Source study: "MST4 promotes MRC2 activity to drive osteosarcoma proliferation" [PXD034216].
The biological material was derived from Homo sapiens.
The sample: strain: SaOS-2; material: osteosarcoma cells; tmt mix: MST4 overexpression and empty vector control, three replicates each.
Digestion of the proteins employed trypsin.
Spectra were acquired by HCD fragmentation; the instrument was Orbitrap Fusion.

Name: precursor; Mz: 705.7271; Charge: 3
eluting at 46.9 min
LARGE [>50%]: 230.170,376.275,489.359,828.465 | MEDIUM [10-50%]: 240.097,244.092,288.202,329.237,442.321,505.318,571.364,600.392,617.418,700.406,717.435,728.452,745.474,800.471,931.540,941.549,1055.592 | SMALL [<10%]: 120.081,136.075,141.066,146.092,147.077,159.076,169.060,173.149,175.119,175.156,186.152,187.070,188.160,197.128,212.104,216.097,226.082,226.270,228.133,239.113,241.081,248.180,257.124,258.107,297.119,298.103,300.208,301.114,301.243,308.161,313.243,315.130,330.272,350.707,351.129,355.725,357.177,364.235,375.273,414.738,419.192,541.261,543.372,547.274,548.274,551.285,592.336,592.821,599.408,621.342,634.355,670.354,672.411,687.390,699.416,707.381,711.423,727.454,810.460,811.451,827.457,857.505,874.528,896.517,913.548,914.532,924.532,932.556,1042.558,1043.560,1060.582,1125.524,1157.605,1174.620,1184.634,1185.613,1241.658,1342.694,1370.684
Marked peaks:
* 376.275 = y(1) +K(+229.16)
* 489.359 = y(2) +L
* 617.418 = y(3) +Q
* 745.474 = y(4) +Q
* 931.540 = y(6) +GE
* 1060.582 = y(7) +E
* 1174.620 = y(8) +N
* 329.237 = b(1) +(+229.16)-V
* 442.321 = b(2) +L
* 571.364 = b(3) +E
* 700.406 = b(4) +E
* 828.465 = b(5) +Q
* 941.549 = b(6) +I
* 1055.592 = b(7) +N
* 1184.634 = b(8) +E
* 1241.658 = b(9) +G
* 599.408 = y(3)-H2O
* 600.392 = y(3)-NH3
* 728.452 = y(4)-NH3
* 1043.560 = y(7)-NH3
* 1157.605 = y(8)-NH3
* 810.460 = b(5)-H2O
* 301.243 = a(1)
* 543.372 = a(3)
* 672.411 = a(4)
* 800.471 = a(5)
* 913.548 = a(6)
* 159.076 = int. EG-CO
* 169.060 = int. EG-H2O
* 187.070 = int. EG
* 216.097 = int. NE-CO
* 226.082 = int. NE-H2O
* 228.133 = int. IN
* 240.097 = int. EQ-H2O
* 244.092 = int. NE
* 257.124 = int. QQ
* 258.107 = int. EQ
* 297.119 = int. GEQ-H2O
* 301.114 = int. NEG
* 315.130 = int. GEQ
* 357.177 = int. INE
* 230.170 = tag ion
Best candidate: (+229.16)-VLEEQINEGEQQLK(+229.16)
Certainty: very strong, 99%
PTMs: a TMT 6/10/11-plex tag on the N-terminus and a TMT 6/10/11-plex tag on K14
Chemical formula: C86[13C]8H157N21[15N]2O31
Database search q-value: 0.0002
Protein match: Sorting nexin-4 (SNX4, O95219)
Position in protein: 377-390
Organism: Homo sapiens
Order not shown by the fragments: none